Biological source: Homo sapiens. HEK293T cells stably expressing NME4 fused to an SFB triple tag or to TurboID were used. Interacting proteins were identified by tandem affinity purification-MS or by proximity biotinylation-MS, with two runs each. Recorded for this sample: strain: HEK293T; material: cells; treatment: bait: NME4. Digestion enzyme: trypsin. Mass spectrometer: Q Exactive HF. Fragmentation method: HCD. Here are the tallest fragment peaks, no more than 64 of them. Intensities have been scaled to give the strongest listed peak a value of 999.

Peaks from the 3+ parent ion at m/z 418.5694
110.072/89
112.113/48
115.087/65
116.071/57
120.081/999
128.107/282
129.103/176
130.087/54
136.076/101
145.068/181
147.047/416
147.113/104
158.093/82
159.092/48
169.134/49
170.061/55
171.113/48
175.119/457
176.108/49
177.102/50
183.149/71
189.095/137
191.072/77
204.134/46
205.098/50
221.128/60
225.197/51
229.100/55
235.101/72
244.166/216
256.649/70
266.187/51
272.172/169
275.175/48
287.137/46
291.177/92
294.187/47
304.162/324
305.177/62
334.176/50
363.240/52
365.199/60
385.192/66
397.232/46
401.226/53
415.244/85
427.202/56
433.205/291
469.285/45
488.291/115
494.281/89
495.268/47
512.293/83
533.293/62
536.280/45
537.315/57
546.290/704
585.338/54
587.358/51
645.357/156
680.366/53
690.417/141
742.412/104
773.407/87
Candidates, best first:
#1 [+42.0106]-LKMPPVLEER, 0.85
Molecular formula: C56H96N14O16S
Calculated monoisotopic mass: 1252.6849 Da
Share of listed intensity explained: 37%
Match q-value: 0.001
Organism: Homo sapiens
Stretches of unproven order: L1-P4
Ions assigned:
110.072/89 <none>
112.113/48 <none>
115.087/65 <none>
116.071/57 <none>
120.081/999 <none>
128.107/282 <a1>
129.103/176 <none>
130.087/54 <none>
136.076/101 <none>
145.068/181 <none>
147.047/416 <none>
147.113/104 <none>
158.093/82 <y1-NH3>
159.092/48 <none>
169.134/49 <none>
170.061/55 <none>
171.113/48 <none>
175.119/457 <y1>
176.108/49 <none>
177.102/50 <none>
183.149/71 <none>
189.095/137 <none>
191.072/77 <none>
204.134/46 <none>
205.098/50 <none>
221.128/60 <none>
225.197/51 <none>
229.100/55 <none>
235.101/72 <none>
244.166/216 <none>
256.649/70 <b4++>
266.187/51 <b2-H2O>
272.172/169 <none>
275.175/48 <none>
287.137/46 <y2-NH3>
291.177/92 <none>
294.187/47 <none>
304.162/324 <y2>
305.177/62 <b5++>
334.176/50 <none>
363.240/52 <none>
365.199/60 <none>
385.192/66 <none>
397.232/46 <b3-H2O>
401.226/53 <none>
415.244/85 <none>
427.202/56 <none>
433.205/291 <y3>
469.285/45 <none>
488.291/115 <none>
494.281/89 <b4-H2O>
495.268/47 <b4-NH3>
512.293/83 <b4>
533.293/62 <none>
536.280/45 <none>
537.315/57 <none>
546.290/704 <y4>
585.338/54 <none>
587.358/51 <none>
645.357/156 <y5>
680.366/53 <none>
690.417/141 <none>
742.412/104 <y6>
773.407/87 <none>